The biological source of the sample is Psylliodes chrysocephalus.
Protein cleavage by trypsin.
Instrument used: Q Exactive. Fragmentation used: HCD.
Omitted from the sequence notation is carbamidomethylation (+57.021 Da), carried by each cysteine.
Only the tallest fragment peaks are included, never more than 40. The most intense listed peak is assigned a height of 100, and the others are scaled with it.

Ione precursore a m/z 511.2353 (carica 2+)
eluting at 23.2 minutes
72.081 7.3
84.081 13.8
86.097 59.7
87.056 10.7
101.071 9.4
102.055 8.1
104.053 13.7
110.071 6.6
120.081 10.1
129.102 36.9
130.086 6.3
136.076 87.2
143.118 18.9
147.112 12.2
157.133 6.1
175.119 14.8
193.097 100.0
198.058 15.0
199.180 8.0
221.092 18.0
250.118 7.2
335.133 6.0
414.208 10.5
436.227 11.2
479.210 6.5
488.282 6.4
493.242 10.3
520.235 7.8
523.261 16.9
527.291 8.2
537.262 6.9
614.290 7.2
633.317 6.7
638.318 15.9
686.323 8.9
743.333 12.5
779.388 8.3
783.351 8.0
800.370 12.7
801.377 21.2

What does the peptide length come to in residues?
8 residues in total.

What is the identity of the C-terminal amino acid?
K (lysine).

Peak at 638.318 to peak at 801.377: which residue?
The match is tyrosine (Y): gap 163.059, residue mass 163.063.

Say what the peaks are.
193.10	a2
136.08	immonium Y
129.10	y1-H2O
801.38	y6
221.09	b2
638.32	y5
84.08	immonium K-NH3
147.11	y1
87.06	immonium N
120.08	immonium F
102.06	immonium E
520.24	y4-NH3
537.26	y4
130.09	y1-NH3

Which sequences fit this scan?
GYYTENFK (high, 99%)